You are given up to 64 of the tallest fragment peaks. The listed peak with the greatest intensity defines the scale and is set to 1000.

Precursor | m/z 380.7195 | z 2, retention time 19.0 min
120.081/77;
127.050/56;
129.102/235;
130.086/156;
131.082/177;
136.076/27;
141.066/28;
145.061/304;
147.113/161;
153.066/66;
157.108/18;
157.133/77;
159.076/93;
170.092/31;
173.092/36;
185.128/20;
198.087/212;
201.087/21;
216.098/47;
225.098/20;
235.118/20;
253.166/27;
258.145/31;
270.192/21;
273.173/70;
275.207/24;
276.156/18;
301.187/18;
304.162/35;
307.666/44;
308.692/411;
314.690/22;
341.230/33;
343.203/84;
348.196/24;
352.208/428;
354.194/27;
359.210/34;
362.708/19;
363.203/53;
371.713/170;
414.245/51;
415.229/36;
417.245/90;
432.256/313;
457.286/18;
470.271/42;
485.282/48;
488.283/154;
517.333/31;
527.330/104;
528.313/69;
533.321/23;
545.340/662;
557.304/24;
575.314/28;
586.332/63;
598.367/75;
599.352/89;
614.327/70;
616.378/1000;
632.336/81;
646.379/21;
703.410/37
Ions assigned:
| m/z | ion |
|---|---|
| 147.11 | y1 |
| 276.16 | y2 |
| 432.26 | y3 |
| 545.34 | y4 |
| 273.17 | y4^2 |
| 616.38 | y5 |
| 308.69 | y5^2 |
| 703.41 | y6 |
| 352.21 | y6^2 |
| 145.06 | b2 |
| 216.10 | b3 |
| 485.28 | b5 |
| 614.33 | b6 |
| 307.67 | b6^2 |
| 129.10 | y1-H2O |
| 130.09 | y1-NH3 |
| 258.15 | y2-H2O |
| 414.25 | y3-H2O |
| 415.23 | y3-NH3 |
| 527.33 | y4-H2O |
| 528.31 | y4-NH3 |
| 598.37 | y5-H2O |
| 599.35 | y5-NH3 |
| 343.20 | y6-H2O^2 |
| 127.05 | b2-H2O |
| 198.09 | b3-H2O |
| 457.29 | a5 |
| 586.33 | a6 |
| 371.71 | parent-H2O^2 |
| 131.08 | int SA-CO |
| 141.07 | int SA-H2O |
| 157.13 | int AI-CO |
| 159.08 | int SA |
| 185.13 | int AI |
| 270.19 | int IR |
| 341.23 | int AIR |
| 470.27 | int AIRE |
Candidate sequences:
* GSAIREK (99%)
Modified residues: none | Chemical formula: C31H57N11O11 | Bonds covered: 6 of 6 | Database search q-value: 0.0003 | Protein's organism: Trichoplusia ni | Cleavage: one end was not made by the enzyme | Residues the ladder does not order: none

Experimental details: Derived from Trichoplusia ni. The sample: strain: High Five cells; material: purified recombinant human UBR4/KCMF1/CALM1 complex with copurified insect proteins; extract: HisTrap affinity and size-exclusion purification. Proteins were proteolysed with trypsin. Peptides were fragmented with HCD and the spectra were recorded on Orbitrap Exploris 480.